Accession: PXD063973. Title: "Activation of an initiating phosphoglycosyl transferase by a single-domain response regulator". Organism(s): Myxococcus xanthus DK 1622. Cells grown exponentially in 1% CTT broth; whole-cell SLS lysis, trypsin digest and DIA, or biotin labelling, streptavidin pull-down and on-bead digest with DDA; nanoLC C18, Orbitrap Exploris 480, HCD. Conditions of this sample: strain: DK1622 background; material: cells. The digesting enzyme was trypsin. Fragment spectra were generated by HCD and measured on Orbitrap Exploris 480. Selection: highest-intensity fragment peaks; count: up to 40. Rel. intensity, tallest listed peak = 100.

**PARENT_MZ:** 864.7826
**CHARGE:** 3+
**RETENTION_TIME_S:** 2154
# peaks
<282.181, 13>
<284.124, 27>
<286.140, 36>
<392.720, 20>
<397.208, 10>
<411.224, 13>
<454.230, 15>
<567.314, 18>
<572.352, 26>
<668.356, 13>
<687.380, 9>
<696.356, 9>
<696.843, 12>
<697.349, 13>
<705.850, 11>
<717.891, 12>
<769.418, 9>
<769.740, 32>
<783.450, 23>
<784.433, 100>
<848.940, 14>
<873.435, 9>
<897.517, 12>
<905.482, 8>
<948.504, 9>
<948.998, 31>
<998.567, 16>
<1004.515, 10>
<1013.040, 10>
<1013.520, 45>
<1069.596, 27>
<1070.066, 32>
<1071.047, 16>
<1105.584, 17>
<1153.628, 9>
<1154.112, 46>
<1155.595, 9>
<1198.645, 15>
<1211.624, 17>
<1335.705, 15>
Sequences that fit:
* VADPALESLFDVHEATLPN(deam)GLQVR	very high, 99%
PTMs: deamidation on N19
Formula: C115H182N30O38
Precursor error: +1.1 ppm
Matched intensity: 83%
Backbone bonds with an ion: 17 of 23
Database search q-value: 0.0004
Source protein: Peptidase, M16 (Pitrilysin) family (MXAN_3712, Q1D625)
Protein positions: 13-36
Taxon: Myxococcus xanthus
Order taken from the database: V1-A2, F10-D11, G20-R24
What each peak is: [(282.181, "internal-PAL"), (284.124, "internal-ADP"), (286.140, "b3"), (392.720, "y7^2"), (397.208, "internal-DPAL"), (411.224, "internal-PALE"), (454.230, "b5"), (567.314, "b6"), (572.352, "y5"), (668.356, "y12^2"), (687.380, "y6"), (696.356, "b7"), (717.891, "y13^2"), (769.740, "y21^3"), (784.433, "y7"), (848.940, "y15^2"), (897.517, "y8"), (905.482, "y16^2"), (948.998, "y17^2"), (998.567, "y9"), (1004.515, "y18-H2O^2"), (1013.520, "y18^2"), (1069.596, "y10"), (1070.066, "y19^2"), (1105.584, "y20^2"), (1154.112, "y21^2"), (1198.645, "y11"), (1211.624, "y22^2"), (1335.705, "y12")]